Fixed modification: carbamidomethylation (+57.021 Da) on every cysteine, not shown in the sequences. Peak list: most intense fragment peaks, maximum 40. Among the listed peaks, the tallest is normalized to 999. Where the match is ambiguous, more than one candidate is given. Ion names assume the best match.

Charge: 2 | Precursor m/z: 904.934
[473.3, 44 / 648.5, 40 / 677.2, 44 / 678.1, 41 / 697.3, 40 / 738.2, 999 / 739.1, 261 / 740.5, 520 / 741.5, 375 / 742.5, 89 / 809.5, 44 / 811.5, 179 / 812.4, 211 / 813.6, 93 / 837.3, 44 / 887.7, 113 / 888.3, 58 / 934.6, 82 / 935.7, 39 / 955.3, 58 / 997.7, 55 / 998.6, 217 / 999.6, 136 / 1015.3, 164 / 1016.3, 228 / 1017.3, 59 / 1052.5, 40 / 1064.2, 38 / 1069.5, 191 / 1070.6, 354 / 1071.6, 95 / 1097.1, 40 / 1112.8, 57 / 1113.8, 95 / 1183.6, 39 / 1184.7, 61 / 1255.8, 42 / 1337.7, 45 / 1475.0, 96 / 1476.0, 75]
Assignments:
  473.3 y5
  740.5 y8
  811.5 y9
  997.7 y10
  1112.8 y11
  1183.6 y12
  697.3 b6
  812.4 b7
  998.6 b8
  1069.5 b9
  1052.5 b9-NH3
  813.6 b7 isotope
  999.6 b8 isotope
Sequence: FEDYAADWAPGLGAGLR (very likely)
Modifications: none; Calculated mass: 1807.8529 Da; Explained intensity: 33%; Backbone bonds with an ion: 6 of 16; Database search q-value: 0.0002; Protein's organism: Chlamydomonas reinhardtii; Observed mass: 1807.853 Da; Order taken from the database: F1-A5, P10-L12, G13-R17

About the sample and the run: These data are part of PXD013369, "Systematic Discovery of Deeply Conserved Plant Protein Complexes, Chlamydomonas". The sample was prepared from Chlamydomonas reinhardtii. Protease for the digest: trypsin. Low-resolution MS/MS; allow 0.5 m/z on fragment masses.